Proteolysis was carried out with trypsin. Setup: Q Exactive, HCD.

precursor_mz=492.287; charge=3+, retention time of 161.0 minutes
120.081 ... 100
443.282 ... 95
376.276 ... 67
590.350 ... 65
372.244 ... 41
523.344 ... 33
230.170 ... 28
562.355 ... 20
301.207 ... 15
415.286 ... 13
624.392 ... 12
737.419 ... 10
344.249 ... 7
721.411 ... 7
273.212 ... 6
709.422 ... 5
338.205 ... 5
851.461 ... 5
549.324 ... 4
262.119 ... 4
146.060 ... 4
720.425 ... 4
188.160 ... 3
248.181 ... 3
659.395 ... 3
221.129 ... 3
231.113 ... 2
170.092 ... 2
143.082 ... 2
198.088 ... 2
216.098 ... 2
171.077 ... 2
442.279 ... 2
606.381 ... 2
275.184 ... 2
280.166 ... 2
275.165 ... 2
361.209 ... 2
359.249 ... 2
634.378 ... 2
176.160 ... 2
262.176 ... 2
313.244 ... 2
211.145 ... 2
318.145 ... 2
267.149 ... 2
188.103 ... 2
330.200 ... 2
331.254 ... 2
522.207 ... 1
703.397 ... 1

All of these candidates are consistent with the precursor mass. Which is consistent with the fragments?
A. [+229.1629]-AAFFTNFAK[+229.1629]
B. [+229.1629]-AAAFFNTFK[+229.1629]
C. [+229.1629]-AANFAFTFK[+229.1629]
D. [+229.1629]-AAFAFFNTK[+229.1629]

B

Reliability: near certain, 99%
Ions assigned:
m/z 120.081: F immonium
m/z 143.082: AA internal
m/z 188.103: NT-CO internal
m/z 198.088: NT-H2O internal
m/z 216.098: NT internal
m/z 230.170: whole tag
m/z 262.119: FN internal
m/z 262.176: y(2)(2+)
m/z 273.212: a(1)
m/z 301.207: b(1)
m/z 344.249: a(2)
m/z 359.249: y(1)-NH3
m/z 361.209: y(4)-NH3(2+)
m/z 372.244: b(2)
m/z 376.276: y(1)
m/z 415.286: a(3)
m/z 443.282: b(3)
m/z 523.344: y(2)
m/z 562.355: a(4)
m/z 590.350: b(4)
m/z 606.381: y(3)-H2O
m/z 624.392: y(3)
m/z 709.422: a(5)
m/z 720.425: y(4)-H2O
m/z 721.411: y(4)-NH3
m/z 737.419: b(5)
m/z 851.461: b(6)